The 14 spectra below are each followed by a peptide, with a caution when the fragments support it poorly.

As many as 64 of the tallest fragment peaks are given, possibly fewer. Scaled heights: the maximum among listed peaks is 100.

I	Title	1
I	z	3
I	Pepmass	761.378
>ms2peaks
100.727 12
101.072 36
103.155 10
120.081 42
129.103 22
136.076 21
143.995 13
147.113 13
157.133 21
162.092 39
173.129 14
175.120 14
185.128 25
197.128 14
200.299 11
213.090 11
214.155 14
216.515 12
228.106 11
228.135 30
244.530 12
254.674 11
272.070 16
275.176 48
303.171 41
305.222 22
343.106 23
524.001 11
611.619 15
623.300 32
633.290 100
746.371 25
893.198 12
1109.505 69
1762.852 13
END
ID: [Delta:H(2)C(2)]-IYSDAGIVQISPSSTNPDYTK - 0.40
Peak identities:
  101.072 imm. Q
  129.103 y1-H2O
  136.076 imm. Y
  147.113 y1
  228.135 int VQ
  275.176 a2
  303.171 b2
  623.300 y5
  633.290 b6
  746.371 b7
  1109.505 y10

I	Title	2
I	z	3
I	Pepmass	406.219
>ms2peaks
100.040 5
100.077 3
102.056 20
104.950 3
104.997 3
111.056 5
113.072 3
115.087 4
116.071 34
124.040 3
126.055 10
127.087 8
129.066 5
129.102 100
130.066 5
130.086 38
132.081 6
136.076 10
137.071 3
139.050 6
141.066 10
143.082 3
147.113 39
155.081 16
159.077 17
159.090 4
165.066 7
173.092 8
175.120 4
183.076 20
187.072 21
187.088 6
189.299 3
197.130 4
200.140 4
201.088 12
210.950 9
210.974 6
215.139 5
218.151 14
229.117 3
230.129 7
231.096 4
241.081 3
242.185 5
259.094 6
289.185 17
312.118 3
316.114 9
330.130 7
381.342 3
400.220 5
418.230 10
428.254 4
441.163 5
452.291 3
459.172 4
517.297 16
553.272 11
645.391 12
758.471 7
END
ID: [Acetyl]-TGEEIKVEAAK - 0.85
Peak identities:
  102.056 imm. E
  116.071 a1
  129.102 y1-H2O
  130.086 y1-NH3
  147.113 y1
  173.092 a2
  183.076 b2-H2O
  200.140 y2-H2O
  201.088 b2
  218.151 y2
  289.185 y3
  312.118 b3-H2O
  316.114 int GEE
  330.130 b3
  400.220 b7^2
  418.230 y4
  428.254 int KVEA
  441.163 b4-H2O
  459.172 b4
  517.297 y5
  645.391 y6
  758.471 y7

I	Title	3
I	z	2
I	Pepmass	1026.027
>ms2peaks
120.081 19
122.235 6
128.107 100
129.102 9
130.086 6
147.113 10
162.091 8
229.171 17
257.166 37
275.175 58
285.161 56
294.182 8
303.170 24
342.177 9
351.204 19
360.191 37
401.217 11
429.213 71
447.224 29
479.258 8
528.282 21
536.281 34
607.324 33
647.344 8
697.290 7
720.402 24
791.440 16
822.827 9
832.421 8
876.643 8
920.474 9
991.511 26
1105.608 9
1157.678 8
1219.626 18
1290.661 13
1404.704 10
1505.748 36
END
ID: [Acetyl]-LFGSVTNADIAEALAGQGFK - 0.90
Peak identities:
  120.081 imm. F
  128.107 a1
  129.102 y1-H2O
  130.086 y1-NH3
  147.113 y1
  275.175 a2
  285.161 b2-H2O
  294.182 y2
  303.170 b2
  342.177 b3-H2O
  351.204 y3
  360.191 b3
  429.213 b4-H2O
  447.224 b4
  479.258 y4
  528.282 b5-H2O
  536.281 y5
  607.324 y6
  647.344 b6
  720.402 y7
  791.440 y8
  832.421 b8
  920.474 y9
  991.511 y10
  1219.626 y12
  1290.661 y13
  1404.704 y14
  1505.748 y15

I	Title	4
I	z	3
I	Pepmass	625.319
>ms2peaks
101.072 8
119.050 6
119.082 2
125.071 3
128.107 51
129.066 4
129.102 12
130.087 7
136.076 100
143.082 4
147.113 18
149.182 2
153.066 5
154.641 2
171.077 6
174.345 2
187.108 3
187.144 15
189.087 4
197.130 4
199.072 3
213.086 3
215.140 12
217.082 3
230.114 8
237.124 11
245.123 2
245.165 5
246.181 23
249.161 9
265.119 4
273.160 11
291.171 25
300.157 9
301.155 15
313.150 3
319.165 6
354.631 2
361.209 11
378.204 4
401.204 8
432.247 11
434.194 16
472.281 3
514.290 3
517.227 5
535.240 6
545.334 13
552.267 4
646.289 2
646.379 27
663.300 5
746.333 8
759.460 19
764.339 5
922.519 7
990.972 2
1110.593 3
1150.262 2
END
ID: [Acetyl]-LYDTQTSTYITLADVK - 0.85
Peak identities:
  101.072 imm. Q
  128.107 a1
  129.102 y1-H2O
  130.087 y1-NH3
  136.076 imm. Y
  147.113 y1
  171.077 int TS-H2O
  187.144 int IT-CO
  189.087 int TS
  197.130 int IT-H2O
  199.072 int DT-H2O
  215.140 int IT
  217.082 int DT
  230.114 int TQ
  237.124 int TY-CO
  246.181 y2
  265.119 int TY
  291.171 a2
  300.157 int LAD
  301.155 b2-H2O
  319.165 b2
  361.209 y3
  378.204 int TYI
  401.204 int TLAD
  432.247 y4
  434.194 b3
  517.227 b4-H2O
  535.240 b4
  545.334 y5
  646.379 y6
  663.300 b5
  746.333 b6-H2O
  759.460 y7
  764.339 b6
  922.519 y8
  1110.593 y10

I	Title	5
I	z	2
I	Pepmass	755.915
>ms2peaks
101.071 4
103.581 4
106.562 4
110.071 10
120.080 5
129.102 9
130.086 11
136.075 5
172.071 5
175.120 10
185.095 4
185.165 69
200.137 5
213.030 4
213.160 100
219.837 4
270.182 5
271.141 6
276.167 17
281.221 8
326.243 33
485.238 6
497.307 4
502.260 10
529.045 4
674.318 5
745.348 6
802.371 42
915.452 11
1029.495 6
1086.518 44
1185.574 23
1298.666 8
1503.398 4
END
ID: VILVGNLGAD[Carbamidomethyl]PETR - 0.75
Peak identities:
  172.071 int GN
  175.120 y1
  185.165 a2
  213.160 b2
  270.182 int LVG
  271.141 int VGN
  276.167 y2
  326.243 b3
  485.238 y4-NH3
  502.260 y4
  674.318 y5
  745.348 y6
  802.371 y7
  915.452 y8
  1029.495 y9
  1086.518 y10
  1185.574 y11
  1298.666 y12

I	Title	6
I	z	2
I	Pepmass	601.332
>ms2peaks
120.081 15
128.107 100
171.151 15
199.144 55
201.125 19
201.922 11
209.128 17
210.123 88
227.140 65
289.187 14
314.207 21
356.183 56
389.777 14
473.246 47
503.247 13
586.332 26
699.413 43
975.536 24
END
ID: [Acetyl]-LAEFILPGGSR - 0.85
Peak identities:
  120.081 imm. F
  128.107 a1
  199.144 a2
  209.128 b2-H2O
  227.140 b2
  356.183 b3
  473.246 y5
  503.247 b4
  586.332 y6
  699.413 y7
  975.536 y9

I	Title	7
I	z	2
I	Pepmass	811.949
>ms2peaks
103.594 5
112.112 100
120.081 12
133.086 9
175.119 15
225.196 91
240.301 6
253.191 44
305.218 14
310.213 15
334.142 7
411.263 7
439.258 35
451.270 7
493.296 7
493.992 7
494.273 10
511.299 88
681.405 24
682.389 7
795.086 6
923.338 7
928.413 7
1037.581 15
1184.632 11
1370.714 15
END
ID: [Delta:H(2)C(2)]-LLGEFNLEGIPPAAR - 0.85
Peak identities:
  112.112 a1
  120.081 imm. F
  175.119 y1
  225.196 a2
  253.191 b2
  310.213 b3
  334.142 int GEF
  411.263 a4
  439.258 b4
  494.273 y5-NH3
  511.299 y5
  681.405 y7
  1037.581 y10
  1184.632 y11
  1370.714 y13

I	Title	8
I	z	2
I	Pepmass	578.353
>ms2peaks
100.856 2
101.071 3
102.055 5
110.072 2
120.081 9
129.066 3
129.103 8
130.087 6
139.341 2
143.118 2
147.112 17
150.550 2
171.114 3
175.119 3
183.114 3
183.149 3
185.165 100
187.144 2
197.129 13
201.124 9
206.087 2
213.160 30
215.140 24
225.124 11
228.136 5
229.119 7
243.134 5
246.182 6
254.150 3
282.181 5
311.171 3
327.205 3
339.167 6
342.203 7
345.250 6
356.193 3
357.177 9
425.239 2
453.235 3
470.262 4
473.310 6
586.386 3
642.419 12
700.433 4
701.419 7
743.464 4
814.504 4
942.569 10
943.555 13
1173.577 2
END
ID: LVELN[Deamidated]LQVVK - 0.95
Peak identities:
  101.071 imm. Q
  102.055 imm. E
  129.103 y1-H2O
  130.087 y1-NH3
  147.112 y1
  185.165 a2
  201.124 int VE-CO
  213.160 b2
  215.140 int EL-CO
  225.124 int EL-H2O
  228.136 int QV
  229.119 int VE
  243.134 int EL
  246.182 y2
  327.205 int QVV
  342.203 b3
  345.250 y3
  357.177 int N[Deamidated]LQ
  470.262 int LN[Deamidated]LQ
  473.310 y4
  701.419 y6
  814.504 y7
  943.555 y8

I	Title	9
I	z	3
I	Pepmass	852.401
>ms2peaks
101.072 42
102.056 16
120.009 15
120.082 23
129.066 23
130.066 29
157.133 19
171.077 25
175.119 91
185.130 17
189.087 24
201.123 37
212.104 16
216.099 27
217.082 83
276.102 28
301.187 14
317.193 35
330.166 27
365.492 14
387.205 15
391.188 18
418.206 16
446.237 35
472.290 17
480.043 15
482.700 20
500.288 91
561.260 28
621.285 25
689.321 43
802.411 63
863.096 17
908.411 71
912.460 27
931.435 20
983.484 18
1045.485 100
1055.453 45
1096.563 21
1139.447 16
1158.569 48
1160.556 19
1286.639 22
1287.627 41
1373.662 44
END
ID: RTEIPWEALQM[Oxidation]QFGTETESER at M+1 - 0.99
Peak identities:
  101.072 imm. Q
  102.056 imm. E
  120.082 imm. F
  175.119 y1
  387.205 b3
  391.188 y3
  472.290 a4
  500.288 b4
  621.285 y5
  908.411 y8
  912.460 b7
  983.484 b8
  1055.453 y9
  1096.563 b9

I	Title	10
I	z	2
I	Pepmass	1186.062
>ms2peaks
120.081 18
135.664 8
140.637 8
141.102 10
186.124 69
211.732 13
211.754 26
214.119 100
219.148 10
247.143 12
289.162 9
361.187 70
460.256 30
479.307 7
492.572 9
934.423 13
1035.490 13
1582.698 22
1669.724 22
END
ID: [Carbamidomethyl]-GVFVLESGFDLDTGSNATSQGGR - 0.40
Peak identities:
  120.081 imm. F
  186.124 a2
  214.119 b2
  219.148 int VF-CO
  247.143 int VF
  289.162 y3
  361.187 b3
  460.256 b4
  934.423 y10
  1035.490 y11
  1582.698 y16
  1669.724 y17

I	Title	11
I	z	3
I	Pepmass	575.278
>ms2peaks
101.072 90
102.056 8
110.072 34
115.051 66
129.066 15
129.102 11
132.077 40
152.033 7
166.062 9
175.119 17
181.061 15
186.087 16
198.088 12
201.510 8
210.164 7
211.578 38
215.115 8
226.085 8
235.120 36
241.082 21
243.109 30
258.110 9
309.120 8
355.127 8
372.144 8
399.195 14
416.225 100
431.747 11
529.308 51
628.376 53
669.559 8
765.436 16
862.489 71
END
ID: GGQENM[Oxidation]SAAPHVLPGSR - 0.99
Peak identities:
  101.072 imm. Q
  102.056 imm. E
  110.072 imm. H
  115.051 b2
  175.119 y1
  186.087 int GQ
  215.115 a3
  226.085 b3-NH3
  235.120 int PH
  243.109 b3
  258.110 int QE
  355.127 b4-NH3
  399.195 y4-NH3
  416.225 y4
  431.747 y8^2
  529.308 y5
  628.376 y6
  765.436 y7
  862.489 y8

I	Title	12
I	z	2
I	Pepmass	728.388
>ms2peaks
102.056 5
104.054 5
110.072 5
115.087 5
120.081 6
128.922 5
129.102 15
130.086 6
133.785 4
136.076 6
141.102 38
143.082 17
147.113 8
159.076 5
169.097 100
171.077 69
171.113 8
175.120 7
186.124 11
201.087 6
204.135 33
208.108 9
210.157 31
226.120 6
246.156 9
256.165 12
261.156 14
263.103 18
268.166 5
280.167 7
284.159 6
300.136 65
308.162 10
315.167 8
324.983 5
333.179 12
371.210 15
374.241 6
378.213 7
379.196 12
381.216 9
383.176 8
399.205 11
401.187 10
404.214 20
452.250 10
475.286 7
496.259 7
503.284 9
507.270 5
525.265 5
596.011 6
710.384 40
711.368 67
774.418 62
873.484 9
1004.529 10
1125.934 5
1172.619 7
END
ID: [Acetyl]-AGLPAMVPAMTINK - 0.85
Peak identities:
  104.054 imm. M
  129.102 y1-H2O
  130.086 y1-NH3
  143.082 a2
  147.113 y1
  171.077 b2
  256.165 a3
  261.156 y2
  268.166 int GLP
  284.159 b3
  300.136 int PAM
  374.241 y3
  379.196 y7-NH3^2
  381.216 b4
  399.205 int PAMV
  401.187 int PAMT
  452.250 b5
  475.286 y4
  496.259 int PAMVP
  774.418 y7
  873.484 y8
  1004.529 y9
  1172.619 y11

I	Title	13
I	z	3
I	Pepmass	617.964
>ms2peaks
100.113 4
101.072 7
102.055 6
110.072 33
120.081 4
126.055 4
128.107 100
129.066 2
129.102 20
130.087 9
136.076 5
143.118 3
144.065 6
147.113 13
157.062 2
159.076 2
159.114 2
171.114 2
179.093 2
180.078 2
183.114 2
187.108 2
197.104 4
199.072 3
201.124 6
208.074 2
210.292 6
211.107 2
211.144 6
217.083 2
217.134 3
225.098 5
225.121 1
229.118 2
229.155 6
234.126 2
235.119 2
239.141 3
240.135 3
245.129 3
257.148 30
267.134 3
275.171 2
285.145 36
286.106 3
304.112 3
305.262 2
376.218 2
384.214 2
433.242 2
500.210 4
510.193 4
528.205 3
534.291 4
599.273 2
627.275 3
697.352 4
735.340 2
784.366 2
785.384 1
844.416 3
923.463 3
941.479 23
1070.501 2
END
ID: [Acetyl]-IEVSSESHPFYTGTQK - 0.85
Peak identities:
  101.072 imm. Q
  102.055 imm. E
  110.072 imm. H
  120.081 imm. F
  128.107 a1
  129.102 y1-H2O
  130.087 y1-NH3
  136.076 imm. Y
  147.113 y1
  159.076 int TG
  159.114 int VS-CO
  187.108 int VS
  197.104 int SH-CO
  199.072 int SE-H2O
  201.124 int EV-CO
  211.107 int EV-H2O
  217.083 int SE
  217.134 int PF-CO
  225.098 int SH
  229.118 int EV
  235.119 int HP
  245.129 int PF
  257.148 a2
  267.134 b2-H2O
  275.171 y2
  285.145 b2
  286.106 int SSE-H2O
  304.112 int SSE
  376.218 y3
  384.214 b3
  433.242 y4
  534.291 y5
  697.352 y6
  784.366 y14^2
  844.416 y7
  923.463 y8-H2O
  941.479 y8

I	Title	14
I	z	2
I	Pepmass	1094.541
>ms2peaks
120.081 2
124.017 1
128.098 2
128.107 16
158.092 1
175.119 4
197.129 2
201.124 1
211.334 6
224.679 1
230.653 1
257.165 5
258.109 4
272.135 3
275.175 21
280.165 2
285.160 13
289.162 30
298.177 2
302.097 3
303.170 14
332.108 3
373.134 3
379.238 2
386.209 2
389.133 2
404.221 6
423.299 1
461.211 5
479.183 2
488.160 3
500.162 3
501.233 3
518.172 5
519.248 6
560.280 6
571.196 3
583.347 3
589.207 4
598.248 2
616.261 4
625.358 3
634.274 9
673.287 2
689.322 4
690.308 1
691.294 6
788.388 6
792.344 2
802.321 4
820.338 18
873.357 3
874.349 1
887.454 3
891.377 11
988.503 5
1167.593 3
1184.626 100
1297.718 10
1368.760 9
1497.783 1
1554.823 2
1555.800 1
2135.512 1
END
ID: [Acetyl]-IFTDDGEAIPVTVVEVGDNR - 0.80
Peak identities:
  120.081 imm. F
  128.107 a1
  158.092 y1-NH3
  175.119 y1
  197.129 int PV
  201.124 int VT
  258.109 int GEA
  272.135 y2-NH3
  275.175 a2
  280.165 int PVT-H2O
  285.160 b2-H2O
  289.162 y2
  298.177 int PVT
  302.097 int DGE
  303.170 b2
  332.108 int TDD
  373.134 int DGEA
  386.209 b3-H2O
  389.133 int TDDG
  404.221 b3
  461.211 y4
  501.233 b4-H2O
  519.248 b4
  560.280 y5
  616.261 b5-H2O
  625.358 int PVTVVE
  634.274 b5
  673.287 b6-H2O
  689.322 y6
  691.294 b6
  788.388 y7
  792.344 a7
  802.321 b7-H2O
  820.338 b7
  873.357 b8-H2O
  887.454 y8
  891.377 b8
  988.503 y9
  1167.593 y11-NH3
  1184.626 y11
  1297.718 y12
  1368.760 y13
  1497.783 y14
  1554.823 y15

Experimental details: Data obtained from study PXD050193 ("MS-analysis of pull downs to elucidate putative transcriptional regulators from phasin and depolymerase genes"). Origin (species): Cupriavidus necator H16. Biotinylated promoter DNA on streptavidin magnetic beads pulled down proteins from French-press lysates. Eluates were separated by SDS-PAGE, then in-gel reduced, alkylated and trypsin-digested, and desalted on C18 StageTips. Analysis used a 50 cm C18 nanoLC column on a Q Exactive HF, DDA top10 HCD. For digestion, trypsin was used. The instrument in this experiment was Q Exactive HF. Peaks come from MaxQuant's processed lists, in which most multiply charged fragments are given as 1+.